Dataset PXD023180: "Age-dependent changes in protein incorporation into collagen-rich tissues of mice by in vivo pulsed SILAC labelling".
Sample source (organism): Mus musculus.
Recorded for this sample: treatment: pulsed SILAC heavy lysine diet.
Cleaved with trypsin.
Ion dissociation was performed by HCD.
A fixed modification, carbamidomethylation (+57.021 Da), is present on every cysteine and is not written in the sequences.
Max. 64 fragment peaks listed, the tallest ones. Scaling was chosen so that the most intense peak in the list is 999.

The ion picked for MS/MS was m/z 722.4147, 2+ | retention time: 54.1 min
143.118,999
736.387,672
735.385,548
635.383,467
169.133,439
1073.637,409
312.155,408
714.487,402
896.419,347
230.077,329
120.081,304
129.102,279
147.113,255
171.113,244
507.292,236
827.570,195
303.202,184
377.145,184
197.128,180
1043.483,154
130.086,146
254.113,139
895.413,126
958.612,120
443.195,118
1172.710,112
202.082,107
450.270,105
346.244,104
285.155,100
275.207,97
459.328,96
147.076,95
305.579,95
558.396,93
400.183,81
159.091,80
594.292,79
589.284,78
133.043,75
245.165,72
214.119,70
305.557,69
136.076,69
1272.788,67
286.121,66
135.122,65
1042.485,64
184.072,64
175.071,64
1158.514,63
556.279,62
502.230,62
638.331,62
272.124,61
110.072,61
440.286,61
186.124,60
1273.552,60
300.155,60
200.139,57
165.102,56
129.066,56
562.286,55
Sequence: SSPVDMLGVVLAKK
Confidence: 99%
Molecular formula: C64H114N16O19S
Calculated mass: 1442.8167 Da
Precursor error: -1.3 ppm
Intensity explained: 35%
Cleavages seen: 11 of 13
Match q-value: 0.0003
Species: Mus musculus
Measured neutral mass: 1442.815 Da
Residues whose order the peaks leave open: G8-V9
Matched peaks:
ion	m/z
y1-H2O	129.102
y1-NH3	130.086
a2	147.076
y1	147.113
b2	175.071
b3-H2O	254.113
b3	272.124
y2	275.207
PVD internal	312.155
y3	346.244
PVDM internal	443.195
y4	459.328
PVDML internal	556.279
y5	558.396
y12^2+	635.383
y7	714.487
y8	827.570
y9	958.612
y10	1073.637
y11	1172.710